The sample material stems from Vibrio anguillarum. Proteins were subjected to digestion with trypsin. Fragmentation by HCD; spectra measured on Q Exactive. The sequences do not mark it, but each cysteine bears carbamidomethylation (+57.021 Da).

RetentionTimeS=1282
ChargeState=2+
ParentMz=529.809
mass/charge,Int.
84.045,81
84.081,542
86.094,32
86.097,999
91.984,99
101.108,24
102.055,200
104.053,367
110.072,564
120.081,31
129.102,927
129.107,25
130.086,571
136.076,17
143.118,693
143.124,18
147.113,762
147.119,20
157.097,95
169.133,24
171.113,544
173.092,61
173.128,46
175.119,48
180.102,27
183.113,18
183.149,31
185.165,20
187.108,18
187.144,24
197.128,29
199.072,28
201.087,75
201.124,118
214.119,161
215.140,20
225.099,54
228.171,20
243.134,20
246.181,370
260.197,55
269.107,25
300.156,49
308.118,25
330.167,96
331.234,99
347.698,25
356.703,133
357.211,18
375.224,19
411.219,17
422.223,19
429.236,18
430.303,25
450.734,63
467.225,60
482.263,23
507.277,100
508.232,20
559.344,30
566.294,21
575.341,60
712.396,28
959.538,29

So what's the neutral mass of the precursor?
1057.603 Da, which is the difference m/z − 1.00728 multiplied by 2.

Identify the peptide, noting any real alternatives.
VAESLEVALK (prob. 0.99)

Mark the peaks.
{"immonium E-H2O": 84.05, "immonium K-NH3": 84.08, "immonium L/I": 86.10, "immonium K": 101.11, "immonium E": 102.06, "y1-H2O": 129.10, "y1-NH3": 130.09, "a2": 143.12, "y1": 147.11, "b2": 171.11, "int(AE-CO)": 173.09, "int(SL-CO)": 173.13, "int(SL-H2O)": 183.11, "int(AE)": 201.09, "int(SL)": 201.12, "int(LE-CO)": 215.14, "int(LE)": 243.13, "y2": 260.20, "b3": 300.16, "int(ESL)": 330.17, "y3": 331.23, "int(SLEV)": 429.24, "y4": 430.30, "b5-H2O": 482.26, "y5": 559.34, "y9": 959.54}

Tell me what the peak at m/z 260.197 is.
At m/z 260.197: y2, corresponding to the last 2 residues (LK), charge 1+.